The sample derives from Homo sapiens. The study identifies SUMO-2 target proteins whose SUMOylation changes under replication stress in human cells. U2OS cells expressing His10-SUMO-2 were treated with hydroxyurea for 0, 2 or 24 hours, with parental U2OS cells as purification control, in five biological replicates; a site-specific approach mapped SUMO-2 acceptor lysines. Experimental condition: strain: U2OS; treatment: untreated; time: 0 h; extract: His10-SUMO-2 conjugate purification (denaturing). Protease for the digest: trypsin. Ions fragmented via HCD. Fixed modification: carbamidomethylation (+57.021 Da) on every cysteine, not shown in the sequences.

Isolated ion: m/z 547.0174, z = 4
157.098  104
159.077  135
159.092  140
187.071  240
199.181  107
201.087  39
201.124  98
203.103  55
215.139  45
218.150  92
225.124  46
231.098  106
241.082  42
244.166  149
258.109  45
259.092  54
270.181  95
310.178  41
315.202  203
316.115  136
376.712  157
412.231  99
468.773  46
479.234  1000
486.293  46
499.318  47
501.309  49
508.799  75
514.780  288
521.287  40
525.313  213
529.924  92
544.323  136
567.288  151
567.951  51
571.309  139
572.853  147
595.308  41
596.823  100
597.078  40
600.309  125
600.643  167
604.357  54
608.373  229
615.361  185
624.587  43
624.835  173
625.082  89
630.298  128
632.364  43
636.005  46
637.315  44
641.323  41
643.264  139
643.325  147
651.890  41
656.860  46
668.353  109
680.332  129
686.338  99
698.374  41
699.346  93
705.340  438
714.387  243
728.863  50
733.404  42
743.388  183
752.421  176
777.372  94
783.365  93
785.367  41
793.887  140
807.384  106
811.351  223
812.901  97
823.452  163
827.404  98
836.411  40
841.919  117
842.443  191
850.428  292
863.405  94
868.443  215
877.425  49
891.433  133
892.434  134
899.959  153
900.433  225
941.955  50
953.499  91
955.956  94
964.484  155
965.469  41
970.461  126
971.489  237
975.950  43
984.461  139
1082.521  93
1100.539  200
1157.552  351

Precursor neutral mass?
It is 2184.040 Da, since (m/z − 1.00728) × 4 gives that value.

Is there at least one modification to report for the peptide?
None to report.

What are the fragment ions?
218.150 -> y2 +AK, 315.202 -> y3 +P, 641.323 -> y5 +YY, 479.234 -> y7^2 +CR, 793.887 -> y12^2, 850.428 -> y13^2 +L, 567.288 -> y13^3, 899.959 -> y14^2 +V, 600.309 -> y14^3, 964.484 -> y15^2 +E, 643.325 -> y15^3, 686.338 -> y16^3 +E, 705.340 -> y17^3 +G, 258.109 -> b3 +AGE, 984.461 -> b16^2, 680.332 -> b17^3 +A, 201.124 -> y2-NH3, 785.367 -> y12-NH3^2, 841.919 -> y13-NH3^2, 891.433 -> y14-NH3^2, 955.956 -> y15-NH3^2, 975.950 -> b16-NH3^2, 316.115 -> internal GEE, 643.264 -> internal CRYY, 159.092 -> Imm-W, 600.643 -> y14^3 13C

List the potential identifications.
AGEEVLARWTDCRYYPAK (confidence 99%)

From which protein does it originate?
PHD finger protein 20-like protein 1 (PHF20L1, A8MW92), residues 89 to 106.

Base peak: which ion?
m/z 479.234 is due to y7^2, that is, the last 7 residues (CRYYPAK), charge 2+.

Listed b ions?
b3, b16 and b17.